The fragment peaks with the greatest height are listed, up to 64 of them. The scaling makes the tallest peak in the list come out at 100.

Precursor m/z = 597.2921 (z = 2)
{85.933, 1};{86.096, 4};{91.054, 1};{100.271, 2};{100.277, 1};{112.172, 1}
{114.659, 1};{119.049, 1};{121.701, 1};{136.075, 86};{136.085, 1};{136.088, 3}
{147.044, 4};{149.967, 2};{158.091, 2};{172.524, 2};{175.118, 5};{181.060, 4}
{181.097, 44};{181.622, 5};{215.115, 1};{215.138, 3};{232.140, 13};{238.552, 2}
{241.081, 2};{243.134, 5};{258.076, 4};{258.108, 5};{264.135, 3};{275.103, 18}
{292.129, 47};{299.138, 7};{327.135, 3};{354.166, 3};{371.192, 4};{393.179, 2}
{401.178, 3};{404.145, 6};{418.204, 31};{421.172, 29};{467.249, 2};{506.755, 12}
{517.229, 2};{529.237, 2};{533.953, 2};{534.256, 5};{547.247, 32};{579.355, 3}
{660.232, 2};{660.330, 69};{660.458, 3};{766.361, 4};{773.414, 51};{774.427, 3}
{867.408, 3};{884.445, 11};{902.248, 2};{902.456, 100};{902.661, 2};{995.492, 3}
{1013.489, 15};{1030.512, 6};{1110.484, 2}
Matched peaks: y1 175.118; y2 232.140; y4 418.204; y5 547.247; y6 660.330; y7 773.414; y8 902.456; y9 1030.512; b2 292.129; b3 421.172; b4 534.256; y1-NH3 158.091; y2-NH3 215.115; y4-NH3 401.178; y5-H2O 529.237; y8-H2O 884.445; y9-NH3 1013.489; y9-H2O++ 506.755; b2-NH3 275.103; b3-NH3 404.145; b4-NH3 517.229; a2 264.135; a3 393.179; int. EI-CO 215.138; int. EI 243.134; int. QE 258.108; int. QEI 371.192; L/I immonium 86.096; Y immonium 136.075
Best match: YQEIIEGEGR
Confidence in the match: near certain, 99%
Also possible: nothing close
Mods: none
Monoisotopic mass: 1192.5724 Da
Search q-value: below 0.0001
Order not fixed by the main ion series: G7-E8

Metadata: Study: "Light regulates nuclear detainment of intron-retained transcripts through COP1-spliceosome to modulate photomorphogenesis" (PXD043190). Sample species: Arabidopsis thaliana. Conditions of this sample: genotype: DCS1 overexpression (YFP tag); treatment: immunoprecipitation bait DCS1 (YFP tag). Protein cleavage by trypsin. MS instrument: Orbitrap Fusion | fragmentation: HCD.